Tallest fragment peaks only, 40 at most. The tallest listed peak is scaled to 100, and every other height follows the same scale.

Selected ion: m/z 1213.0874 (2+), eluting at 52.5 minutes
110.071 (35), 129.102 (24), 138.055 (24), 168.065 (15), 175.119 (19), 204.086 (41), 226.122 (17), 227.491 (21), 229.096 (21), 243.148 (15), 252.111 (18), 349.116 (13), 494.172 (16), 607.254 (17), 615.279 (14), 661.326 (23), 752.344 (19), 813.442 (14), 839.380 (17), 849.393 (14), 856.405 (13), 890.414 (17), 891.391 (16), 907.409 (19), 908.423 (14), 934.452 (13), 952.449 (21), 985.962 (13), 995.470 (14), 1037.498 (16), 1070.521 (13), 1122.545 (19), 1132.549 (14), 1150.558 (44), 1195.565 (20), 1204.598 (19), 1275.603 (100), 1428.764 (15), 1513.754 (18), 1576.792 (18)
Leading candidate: KNPMTNYSTIPTAVMDHSISAF
Probability: 0.60
Annotated peaks:
110.071	imm(H)
226.122	b2-NH3
243.148	b2
607.254	PMTNY internal
615.279	PTAVMD internal
661.326	y6
849.393	b7
907.409	y8
985.962	b18-H2O²⁺
1132.549	b10-H2O
1150.558	b10
1275.603	y12
1576.792	y15

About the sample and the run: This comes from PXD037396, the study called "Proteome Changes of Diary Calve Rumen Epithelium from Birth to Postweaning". The biological source of the sample is Bos taurus. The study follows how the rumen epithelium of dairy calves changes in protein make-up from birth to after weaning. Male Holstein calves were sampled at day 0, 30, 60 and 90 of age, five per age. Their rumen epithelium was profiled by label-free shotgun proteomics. The sample: strain: Holstein; material: rumen epithelium. Protein cleavage by trypsin. Fragmentation by HCD; spectra measured on Q Exactive HF.